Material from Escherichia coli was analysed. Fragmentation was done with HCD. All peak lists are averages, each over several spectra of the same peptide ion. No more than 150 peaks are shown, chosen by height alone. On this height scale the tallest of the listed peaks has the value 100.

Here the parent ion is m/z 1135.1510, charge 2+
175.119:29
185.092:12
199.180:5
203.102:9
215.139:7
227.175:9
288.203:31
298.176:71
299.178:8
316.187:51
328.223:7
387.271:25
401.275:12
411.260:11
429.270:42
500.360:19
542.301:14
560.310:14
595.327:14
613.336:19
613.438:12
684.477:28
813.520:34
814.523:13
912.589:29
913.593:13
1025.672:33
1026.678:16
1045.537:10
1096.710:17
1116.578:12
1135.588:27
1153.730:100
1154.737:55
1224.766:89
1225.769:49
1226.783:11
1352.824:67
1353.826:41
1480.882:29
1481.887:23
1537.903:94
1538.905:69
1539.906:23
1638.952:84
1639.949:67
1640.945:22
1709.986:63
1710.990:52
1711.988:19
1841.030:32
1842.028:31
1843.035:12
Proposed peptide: TTLLMATGQQAGALVEALLVLR
Estimated confidence: 99%
Molecular formula: C100H177N27O30S
Explained intensity: 98%
Cleavages seen: 20 of 21
Taxon: Escherichia coli
Residues the ladder does not order: none
Fragment annotation:
m/z 175.12: y1
m/z 288.20: y2
m/z 387.27: y3
m/z 500.36: y4
m/z 613.44: y5
m/z 684.48: y6
m/z 813.52: y7
m/z 912.59: y8
m/z 1025.67: y9
m/z 1096.71: y10
m/z 1153.73: y11
m/z 1224.77: y12
m/z 1352.82: y13
m/z 1480.88: y14
m/z 1537.90: y15
m/z 1638.95: y16
m/z 1709.99: y17
m/z 1841.03: y18
m/z 203.10: b2
m/z 316.19: b3
m/z 429.27: b4
m/z 560.31: b5
m/z 1045.54: b10
m/z 1116.58: b11
m/z 185.09: b2-H2O
m/z 298.18: b3-H2O
m/z 411.26: b4-H2O
m/z 542.30: b5-H2O
m/z 613.34: b6-H2O
m/z 401.28: a4
m/z 199.18: int(LL-CO)
m/z 215.14: int(TL)
m/z 227.18: int(LL)
m/z 328.22: int(TLL)
m/z 299.18: b3-H2O+i
m/z 814.52: y7+i
m/z 913.59: y8+i
m/z 1026.68: y9+i
m/z 1154.74: y11+i
m/z 1225.77: y12+i
m/z 1226.78: y12+2i
m/z 1353.83: y13+i
m/z 1481.89: y14+i
m/z 1538.91: y15+i
m/z 1539.91: y15+2i
m/z 1639.95: y16+i
m/z 1640.95: y16+2i
m/z 1710.99: y17+i
m/z 1711.99: y17+2i
m/z 1842.03: y18+i
m/z 1843.04: y18+2i